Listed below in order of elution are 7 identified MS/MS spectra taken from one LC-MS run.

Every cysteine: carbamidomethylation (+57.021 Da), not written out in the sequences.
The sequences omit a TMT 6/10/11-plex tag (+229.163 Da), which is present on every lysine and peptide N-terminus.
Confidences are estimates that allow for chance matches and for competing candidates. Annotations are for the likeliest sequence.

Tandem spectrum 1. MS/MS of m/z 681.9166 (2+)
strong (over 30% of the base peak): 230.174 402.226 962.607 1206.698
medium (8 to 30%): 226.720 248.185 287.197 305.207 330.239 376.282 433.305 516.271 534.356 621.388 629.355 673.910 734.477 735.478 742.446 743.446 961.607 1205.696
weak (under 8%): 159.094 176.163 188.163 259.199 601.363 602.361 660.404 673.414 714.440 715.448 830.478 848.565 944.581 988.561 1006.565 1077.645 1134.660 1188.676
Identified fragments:
y_1 376.28
y_2 433.31
y_3 534.36
y_4 621.39
y_5 734.48
y_7 961.61
b_1 287.20
b_2 402.23
b_3 516.27
b_4 629.36
b_5 742.45
y_7-NH3 944.58
a_1 259.20
a_4 601.36
a_5 714.44
intact tag 230.17
Sequence: GN[Deamidated]NLLSTGK
Confidence: high
Mass error: +19.5 ppm
Intensity explained: 52%
Residues the ladder does not order: none

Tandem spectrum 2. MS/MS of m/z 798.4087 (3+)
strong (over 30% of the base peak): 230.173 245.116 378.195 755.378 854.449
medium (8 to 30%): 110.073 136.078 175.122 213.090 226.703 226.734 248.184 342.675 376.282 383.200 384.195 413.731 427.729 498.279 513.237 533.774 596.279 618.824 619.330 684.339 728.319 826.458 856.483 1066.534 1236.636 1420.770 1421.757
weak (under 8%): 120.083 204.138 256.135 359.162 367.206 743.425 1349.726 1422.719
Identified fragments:
y_2 245.12
y_3 359.16
b_2 498.28
b_4 684.34
b_4²⁺ 342.68
b_5 755.38
b_5²⁺ 378.20
b_6 854.45
b_6²⁺ 427.73
b_8 1066.53
b_8²⁺ 533.77
b_10 1236.64
b_10²⁺ 618.82
b_11 1349.73
b_12 1420.77
a_6 826.46
PD internal 213.09
PGT internal 256.14
AVPD internal 383.20
PGTQ internal 384.20
PGTQE internal 513.24
Imm-H 110.07
intact tag 230.17
b_10²⁺ M+1 619.33
b_12 M+1 1421.76
Sequence: MHGEAVPDLGLAPGTQETNPE isolated at M+1
Confidence: high
Intensity explained: 78%
Residues the ladder does not order: M1-H2, G3-E4, P7-D8, L9-G10, P13-T18, P20-E21

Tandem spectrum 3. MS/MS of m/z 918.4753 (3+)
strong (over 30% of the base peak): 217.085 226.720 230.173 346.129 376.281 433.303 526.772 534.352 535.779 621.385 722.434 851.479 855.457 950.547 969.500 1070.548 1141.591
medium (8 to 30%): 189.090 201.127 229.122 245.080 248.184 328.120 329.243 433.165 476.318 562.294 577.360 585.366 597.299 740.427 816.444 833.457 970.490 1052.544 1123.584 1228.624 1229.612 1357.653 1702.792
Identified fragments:
y_1 376.28
y_2 433.30
y_3 534.35
y_4 621.39
y_5 722.43
y_6 851.48
y_7 950.55
b_1 329.24
b_2 476.32
b_3 577.36
b_4 740.43
b_5 855.46
b_6 969.50
b_7 1070.55
b_8 1141.59
b_9 1228.62
b_10 1357.65
b_13 1702.79
b_7-H2O 1052.54
b_8-H2O 1123.58
TS internal 189.09
EV-CO internal 201.13
SE internal 217.09
EV internal 229.12
DE internal 245.08
ETD-H2O internal 328.12
ETD internal 346.13
SETD internal 433.17
intact tag 230.17
b_6 M+1 970.49
b_9 M+1 1229.61
Sequence: VFTYDNTASETDEVVETSTGK isolated at M+2
Confidence: high
Intensity explained: 83%
Residues the ladder does not order: T11-E13

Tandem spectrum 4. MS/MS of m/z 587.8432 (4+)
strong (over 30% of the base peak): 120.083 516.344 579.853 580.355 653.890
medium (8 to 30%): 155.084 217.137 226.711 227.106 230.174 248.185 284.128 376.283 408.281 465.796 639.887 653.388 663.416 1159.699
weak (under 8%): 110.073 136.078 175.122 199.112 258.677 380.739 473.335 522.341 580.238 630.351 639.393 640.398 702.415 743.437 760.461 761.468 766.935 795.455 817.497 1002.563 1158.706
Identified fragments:
y_1 376.28
y_3 516.34
y_3²⁺ 258.68
y_4 663.42
y_5²⁺ 380.74
y_6 817.50
b_3²⁺ 408.28
b_4²⁺ 465.80
b_5²⁺ 522.34
b_6 1158.71
b_6²⁺ 579.85
b_7²⁺ 653.39
y_5-NH3 743.44
GP internal 155.08
PE-CO internal 199.11
PE internal 227.11
PEG internal 284.13
Imm-F 120.08
intact tag 230.17
b_6²⁺ M+1 580.36
Sequence: KLDDIDFPEGPFGT[Dehydrated]K
Confidence: fairly high
Mass error: +17.2 ppm
Intensity explained: 72%
Residues the ladder does not order: K1-D3, P8-E9, G13-T14

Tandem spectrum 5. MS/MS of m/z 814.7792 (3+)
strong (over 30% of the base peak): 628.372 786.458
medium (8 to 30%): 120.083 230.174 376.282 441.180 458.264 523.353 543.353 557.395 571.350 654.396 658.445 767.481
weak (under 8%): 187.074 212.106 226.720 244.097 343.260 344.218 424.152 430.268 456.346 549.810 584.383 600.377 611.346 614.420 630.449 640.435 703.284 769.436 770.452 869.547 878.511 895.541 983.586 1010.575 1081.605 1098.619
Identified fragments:
y_1 376.28
y_2 523.35
y_3 654.40
y_4 767.48
y_5 895.54
y_6 1010.58
y_7 1081.61
b_1 343.26
b_2 456.35
b_3 557.40
b_4 658.45
b_6 869.55
b_7 983.59
b_8 1098.62
y_5-NH3 878.51
b_4-H2O 640.44
a_4 630.45
PNND internal 441.18
PNNDFD internal 703.28
Imm-F 120.08
intact tag 230.17
Sequence: LLTTPNNDFDADQLMFK isolated at M+1
Confidence: high
Intensity explained: 40%
Residues the ladder does not order: P5-N6, F9-D10

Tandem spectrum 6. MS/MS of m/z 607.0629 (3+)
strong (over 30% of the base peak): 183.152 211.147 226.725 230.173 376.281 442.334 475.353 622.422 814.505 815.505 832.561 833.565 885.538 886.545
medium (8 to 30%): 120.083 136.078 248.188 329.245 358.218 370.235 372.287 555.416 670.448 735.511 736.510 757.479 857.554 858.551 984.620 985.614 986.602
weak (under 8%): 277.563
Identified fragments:
y_1 376.28
y_2 475.35
y_3 622.42
y_4 735.51
y_5 832.56
b_1 329.25
b_2 442.33
b_3 555.42
b_4 670.45
b_5 757.48
b_6 814.51
b_7 885.54
b_8 984.62
a_7 857.55
PL-CO internal 183.15
PL internal 211.15
PLF internal 358.22
Imm-F 120.08
intact tag 230.17
y_4 M+1 736.51
b_6 M+1 815.51
y_5 M+1 833.57
a_7 M+1 858.55
b_7 M+1 886.55
b_8 M+1 985.61
b_8 M+2 986.60
Sequence: VIIDSGAVPLFVK isolated at M+3
Confidence: high
Intensity explained: 85%
Residues the ladder does not order: none

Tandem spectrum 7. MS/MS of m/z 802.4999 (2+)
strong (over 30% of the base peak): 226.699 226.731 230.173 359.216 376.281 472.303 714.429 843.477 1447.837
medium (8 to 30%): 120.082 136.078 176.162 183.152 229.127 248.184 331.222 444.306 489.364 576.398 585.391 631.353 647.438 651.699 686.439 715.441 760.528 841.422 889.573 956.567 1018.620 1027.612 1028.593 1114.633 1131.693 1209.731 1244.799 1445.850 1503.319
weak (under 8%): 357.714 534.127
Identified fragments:
y_1 376.28
y_2 489.36
y_3 576.40
y_4 647.44
y_5 760.53
y_6 889.57
y_7 1018.62
y_8 1131.69
y_9 1244.80
b_1 359.22
b_2 472.30
b_3 585.39
b_4 714.43
b_5 843.48
b_6 956.57
b_7 1027.61
b_8 1114.63
b_9-H2O 1209.73
a_1 331.22
a_2 444.31
a_4 686.44
intact tag 230.17
b_4 M+1 715.44
Sequence: ELLEELASLK isolated at M+1
Confidence: high
Intensity explained: 66%
Residues the ladder does not order: none

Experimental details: The sample analysed here came from Arabidopsis thaliana. The sample: material: whole seedlings. Protease for the digest: trypsin. Run on Q Exactive, fragmented with HCD.